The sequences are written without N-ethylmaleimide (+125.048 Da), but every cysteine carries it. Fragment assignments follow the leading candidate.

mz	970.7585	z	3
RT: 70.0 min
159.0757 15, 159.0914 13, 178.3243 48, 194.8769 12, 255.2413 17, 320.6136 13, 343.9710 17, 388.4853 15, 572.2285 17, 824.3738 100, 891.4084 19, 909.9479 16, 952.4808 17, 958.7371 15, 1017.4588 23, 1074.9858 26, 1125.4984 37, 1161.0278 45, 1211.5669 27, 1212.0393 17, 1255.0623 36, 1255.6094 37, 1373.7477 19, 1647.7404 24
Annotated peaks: y8 at 891.4084, y15 at 1647.7404, y15^2+ at 824.3738, y19^2+ at 1017.4588, y20^2+ at 1074.9858, y21^2+ at 1125.4984, y22^2+ at 1161.0278, y23^2+ at 1211.5669, y24^2+ at 1255.0623, b6-18 at 572.2285, a2 at 159.0757, immonium W at 159.0914
Sequences that fit:
- DANTSTATDSEGIPDGWMGLDAGEESRK - 0.90
Monoisotopic mass: 2909.2621 Da; Precursor mass error: -2.9 ppm; Matched intensity: 61%; Bonds covered: 8 of 27; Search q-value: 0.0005; Species: Rhodotorula toruloides; Precursor neutral mass: 2909.254 Da; Order not fixed by the main ion series: D1-T4, S10-I13, P14-L20, D21-K28

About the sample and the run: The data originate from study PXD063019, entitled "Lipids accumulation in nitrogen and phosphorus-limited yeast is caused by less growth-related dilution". The study covers Yarrowia lipolytica and Rhodotorula toruloides. Sample details: strain: IFO0880; material: cells; method: label-free data-dependent acquisition, Orbitrap Fusion Lumos. Protease for the digest: trypsin. The peptide ions were fragmented by HCD.